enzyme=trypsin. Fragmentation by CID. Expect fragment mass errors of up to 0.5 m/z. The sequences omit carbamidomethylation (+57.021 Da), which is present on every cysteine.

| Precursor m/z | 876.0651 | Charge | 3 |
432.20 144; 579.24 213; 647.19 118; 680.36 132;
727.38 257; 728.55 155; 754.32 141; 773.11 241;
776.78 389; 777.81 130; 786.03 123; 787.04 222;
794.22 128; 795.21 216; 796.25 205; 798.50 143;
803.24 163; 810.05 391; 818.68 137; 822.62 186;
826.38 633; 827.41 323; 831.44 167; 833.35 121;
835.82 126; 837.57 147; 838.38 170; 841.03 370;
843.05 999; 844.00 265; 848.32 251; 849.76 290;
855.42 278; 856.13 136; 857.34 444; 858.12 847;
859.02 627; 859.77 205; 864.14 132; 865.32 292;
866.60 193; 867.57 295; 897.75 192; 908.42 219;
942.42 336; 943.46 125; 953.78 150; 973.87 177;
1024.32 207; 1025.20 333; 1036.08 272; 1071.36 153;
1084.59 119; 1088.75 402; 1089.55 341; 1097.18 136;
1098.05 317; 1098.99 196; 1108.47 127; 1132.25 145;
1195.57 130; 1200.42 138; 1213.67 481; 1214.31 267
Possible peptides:
#1 ISYADVAHPDELDEEFDTFPTSK (prob. 0.99)
PTMs: none; Elemental formula: C117H168N26O43; Mass error: -0.9 ppm; Matched intensity: 26%; Bond coverage: 11 of 22
Marked peaks: 432.20 [y4], 579.24 [y5], 680.36 [y6], 795.21 [y7], 942.42 [y8], 1071.36 [y9], 1200.42 [y10], 953.78 [y16²⁺], 1132.25 [y20²⁺], 1213.67 [y21²⁺], 857.34 [b8], 843.05 [b15²⁺], 973.87 [b17²⁺], 1098.05 [b19²⁺], 943.46 [y8 M+1]